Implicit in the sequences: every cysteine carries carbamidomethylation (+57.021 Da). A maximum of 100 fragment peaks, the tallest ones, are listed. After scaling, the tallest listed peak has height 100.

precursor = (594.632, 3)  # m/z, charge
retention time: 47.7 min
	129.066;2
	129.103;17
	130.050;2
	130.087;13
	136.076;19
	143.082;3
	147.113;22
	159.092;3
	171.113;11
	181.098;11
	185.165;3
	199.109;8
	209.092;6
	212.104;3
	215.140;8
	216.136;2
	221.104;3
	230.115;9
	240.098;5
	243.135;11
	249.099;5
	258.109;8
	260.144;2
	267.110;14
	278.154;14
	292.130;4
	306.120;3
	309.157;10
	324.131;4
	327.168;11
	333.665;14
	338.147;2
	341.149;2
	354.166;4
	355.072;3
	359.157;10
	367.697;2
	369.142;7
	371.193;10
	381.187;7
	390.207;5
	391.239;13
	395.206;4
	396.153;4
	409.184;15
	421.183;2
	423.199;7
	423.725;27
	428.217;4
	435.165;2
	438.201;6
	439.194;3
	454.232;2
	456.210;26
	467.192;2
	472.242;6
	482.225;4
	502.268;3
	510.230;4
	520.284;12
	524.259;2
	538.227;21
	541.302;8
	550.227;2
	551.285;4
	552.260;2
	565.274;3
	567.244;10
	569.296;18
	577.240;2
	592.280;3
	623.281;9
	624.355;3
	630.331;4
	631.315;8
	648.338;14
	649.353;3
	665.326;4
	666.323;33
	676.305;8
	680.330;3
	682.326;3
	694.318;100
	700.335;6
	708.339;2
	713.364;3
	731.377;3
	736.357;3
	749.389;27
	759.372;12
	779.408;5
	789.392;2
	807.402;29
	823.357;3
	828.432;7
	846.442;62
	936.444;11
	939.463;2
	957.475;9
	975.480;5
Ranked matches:
1. AAEHEGVIEPTQELMK: secure, 99%
PTMs: none; Molecular formula: C76H124N20O27S; Calculated monoisotopic mass: 1780.8665 Da; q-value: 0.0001
Marked peaks: y1 (147.113), y2 (278.154), y3 (391.239), y4 (520.284), y5 (648.338), y6 (749.389), y7 (846.442), y7++ (423.725), y8 (975.480), b2 (143.082), b4 (409.184), b5 (538.227), b7 (694.318), b8 (807.402), b9 (936.444), y1-H2O (129.103), y1-NH3 (130.087), y2-H2O (260.144), y4-H2O (502.268), y5-H2O (630.331), y5-NH3 (631.315), y6-H2O (731.377), y7-H2O (828.432), y8-H2O (957.475), b6-H2O (577.240), b7-H2O (676.305), b8-H2O (789.392), a4 (381.187), a5 (510.230), a7 (666.323), a8 (779.408), int(PT-CO) (171.113), int(PT-H2O) (181.098), int(PT) (199.109), int(TQ-H2O) (212.104), int(IE-CO) (215.140), int(TQ) (230.115), int(QE-H2O) (240.098), int(IE) (243.135), int(EH-H2O) (249.099), int(QE) (258.109), int(EH) (267.110), int(HEG-H2O) (306.120), int(PTQ-H2O) (309.157), int(HEG) (324.131), int(PTQ) (327.168), int(AEH) (338.147), int(TQE-H2O) (341.149), int(TQE) (359.157), int(QEL) (371.193), int(EHE) (396.153), int(HEGV) (423.199), int(EPTQ) (456.210), int(AEHE) (467.192), int(TQEL) (472.242), int(PTQEL) (569.296), int(PTQELM) (700.335)

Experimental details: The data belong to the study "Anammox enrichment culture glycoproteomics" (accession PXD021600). Organisms in this study: Candidatus Kuenenia stuttgartensis and Candidatus Brocadia sapporoensis. The sample: material: enrichment culture biomass. Peptides were produced with trypsin as the protease. How were the spectra acquired? On Q Exactive, using HCD.